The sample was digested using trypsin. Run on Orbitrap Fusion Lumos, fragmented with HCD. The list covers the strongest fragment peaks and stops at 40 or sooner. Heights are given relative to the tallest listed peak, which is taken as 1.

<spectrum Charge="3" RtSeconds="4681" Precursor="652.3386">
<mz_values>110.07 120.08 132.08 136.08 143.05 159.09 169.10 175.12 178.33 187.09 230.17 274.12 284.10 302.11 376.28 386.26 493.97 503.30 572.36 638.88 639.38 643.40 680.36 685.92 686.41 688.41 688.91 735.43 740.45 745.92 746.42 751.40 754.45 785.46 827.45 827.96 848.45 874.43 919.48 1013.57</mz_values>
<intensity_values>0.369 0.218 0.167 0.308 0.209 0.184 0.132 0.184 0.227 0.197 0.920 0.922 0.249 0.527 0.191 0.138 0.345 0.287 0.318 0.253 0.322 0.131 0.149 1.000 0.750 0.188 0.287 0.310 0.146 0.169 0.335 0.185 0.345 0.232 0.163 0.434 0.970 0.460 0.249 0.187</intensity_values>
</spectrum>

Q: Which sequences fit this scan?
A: DWYDVK(+229.16)APAMFNIR
Est. probability: 99%

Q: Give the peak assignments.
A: 120.08 is F immonium; 136.08 is Y immonium; 159.09 is W immonium; 175.12 is y1+; 230.17 is tag ion; 274.12 is a2+; 284.10 is b2-H2O+; 302.11 is b2+; 572.36 is DVK(+229.16) internal; 638.88 is y9++; 639.38 is y9++ M+1; 643.40 is DVK(+229.16)A internal; 680.36 is y5+; 688.41 is y10++; 688.91 is y10++ M+1; 735.43 is YDVK(+229.16) internal; 745.92 is y11++; 751.40 is y6+; 827.45 is y12++; 848.45 is y7+; 919.48 is y8+

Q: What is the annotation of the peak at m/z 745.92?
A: Peak m/z 745.92 -> y11++: the last 11 residues (DVKAPAMFNIR), charge 2+.

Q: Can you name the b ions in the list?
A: b2.

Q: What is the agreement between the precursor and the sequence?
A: m/z (calc) = 652.3397; error = -1.7 ppm.